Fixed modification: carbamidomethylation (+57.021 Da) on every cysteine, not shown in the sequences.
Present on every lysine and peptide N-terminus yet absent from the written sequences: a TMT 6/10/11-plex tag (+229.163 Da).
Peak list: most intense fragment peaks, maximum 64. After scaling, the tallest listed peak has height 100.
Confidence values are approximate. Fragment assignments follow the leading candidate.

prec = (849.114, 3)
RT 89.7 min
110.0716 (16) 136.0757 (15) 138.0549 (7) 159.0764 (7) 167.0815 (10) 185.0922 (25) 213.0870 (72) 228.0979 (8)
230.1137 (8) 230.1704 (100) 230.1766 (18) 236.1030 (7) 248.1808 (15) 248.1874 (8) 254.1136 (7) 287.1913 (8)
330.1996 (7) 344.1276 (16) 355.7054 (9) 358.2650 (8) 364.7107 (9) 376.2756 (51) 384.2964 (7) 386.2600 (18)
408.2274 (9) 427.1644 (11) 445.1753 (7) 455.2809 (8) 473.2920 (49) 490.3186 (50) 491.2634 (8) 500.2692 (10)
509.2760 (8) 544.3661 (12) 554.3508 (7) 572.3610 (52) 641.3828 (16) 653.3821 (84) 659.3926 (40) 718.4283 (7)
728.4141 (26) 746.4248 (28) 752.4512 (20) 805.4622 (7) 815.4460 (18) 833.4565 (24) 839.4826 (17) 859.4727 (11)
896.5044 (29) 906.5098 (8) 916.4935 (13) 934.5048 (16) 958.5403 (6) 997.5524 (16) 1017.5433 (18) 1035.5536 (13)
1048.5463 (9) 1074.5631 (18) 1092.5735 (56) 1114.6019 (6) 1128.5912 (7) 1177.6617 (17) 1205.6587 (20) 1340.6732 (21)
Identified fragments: 376.2756 (y(1) +K), 490.3186 (y(2) +N), 653.3821 (y(3) +Y), 752.4512 (y(4) +V), 839.4826 (y(5) +S), 896.5044 (y(6) +G), 997.5524 (y(7) +T), 1128.5912 (y(8) +M), 1340.6732 (y(10) +PD), 287.1913 (b(1) +G), 386.2600 (b(2) +V), 473.2920 (b(3) +S), 572.3610 (b(4) +V), 659.3926 (b(5) +S), 746.4248 (b(6) +S), 833.4565 (b(7) +S), 934.5048 (b(8) +T), 1035.5536 (b(9) +T), 1092.5735 (b(10) +G), 1205.6587 (b(11) +L), 455.2809 (b(3)-H2O), 554.3508 (b(4)-H2O), 641.3828 (b(5)-H2O), 728.4141 (b(6)-H2O), 815.4460 (b(7)-H2O), 916.4935 (b(8)-H2O), 1017.5433 (b(9)-H2O), 1074.5631 (b(10)-H2O), 358.2650 (a(2)), 544.3661 (a(4)), 718.4283 (a(6)), 805.4622 (a(7)), 906.5098 (a(8)), 1177.6617 (a(11)), 159.0764 (int(TG)), 185.0922 (int(PD-CO)), 213.0870 (int(PD)), 344.1276 (int(PDM)), 445.1753 (int(PDMT)), 136.0757 (immonium Y), 230.1704 (cleaved tag)
ID: GVSVSSSTTGLPDMTGSVYNK (0.99)
Mods: only the fixed ones | Matched intensity: 83% | Protein match: Ubiquitin-associated protein 2 (UBAP2, Q5T6F2) | Position in protein: 1002-1022 | Organism: Homo sapiens | Order not shown by the fragments: P12-D13

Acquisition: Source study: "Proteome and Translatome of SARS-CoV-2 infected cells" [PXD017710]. The material is from Homo sapiens. The sample: run type: fraction series; material: cells; fraction: 5. Cleaved with trypsin. Fragmentation: HCD; instrument: Q Exactive HF.